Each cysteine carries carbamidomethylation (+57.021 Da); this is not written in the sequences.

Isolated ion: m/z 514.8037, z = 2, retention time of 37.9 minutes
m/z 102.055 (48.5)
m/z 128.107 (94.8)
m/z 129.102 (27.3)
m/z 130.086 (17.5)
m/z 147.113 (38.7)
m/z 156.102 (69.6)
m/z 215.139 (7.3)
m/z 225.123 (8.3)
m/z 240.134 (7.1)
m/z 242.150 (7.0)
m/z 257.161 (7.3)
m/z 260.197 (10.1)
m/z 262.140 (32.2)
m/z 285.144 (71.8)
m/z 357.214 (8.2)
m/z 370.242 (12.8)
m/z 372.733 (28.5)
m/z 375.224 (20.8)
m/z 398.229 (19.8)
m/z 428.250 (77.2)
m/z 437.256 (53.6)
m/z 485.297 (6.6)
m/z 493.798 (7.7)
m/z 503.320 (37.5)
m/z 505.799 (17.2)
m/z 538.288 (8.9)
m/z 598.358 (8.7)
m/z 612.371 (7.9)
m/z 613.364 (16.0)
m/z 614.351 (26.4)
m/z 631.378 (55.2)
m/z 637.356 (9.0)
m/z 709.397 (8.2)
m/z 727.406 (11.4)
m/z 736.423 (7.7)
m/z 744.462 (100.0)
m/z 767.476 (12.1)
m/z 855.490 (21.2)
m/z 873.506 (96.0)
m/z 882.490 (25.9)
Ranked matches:
* [+42.0106]-LELQKLDK - probable, 90%
Mods: acetylation on the N-terminus | Molecular formula: C46H81N11O15 | Matched intensity: 89% | Cleavages seen: 7 of 7 | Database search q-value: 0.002 | Order not fixed by the main ion series: none
Ion assignments: 102.055: immonium E; 128.107: a1; 129.102: y1-18; 130.086: y1-17; 147.113: y1; 156.102: b1; 242.150: internal-LQ; 257.161: internal-QK; 262.140: y2; 285.144: b2; 357.214: y3-18; 372.733: y6(2+); 375.224: y3; 398.229: b3; 428.250: y7-18(2+); 437.256: y7(2+); 503.320: y4; 505.799: parent-18(2+); 613.364: y5-18; 614.351: y5-17; 631.378: y5; 637.356: b5-17; 744.462: y6; 855.490: y7-18; 873.506: y7; 882.490: b7

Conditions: Sample conditions: run type: standard; material: synthetic tryptic peptide pool. Fragment spectra were generated by HCD and measured on Orbitrap Fusion ETD. Origin: chemical peptide synthesis.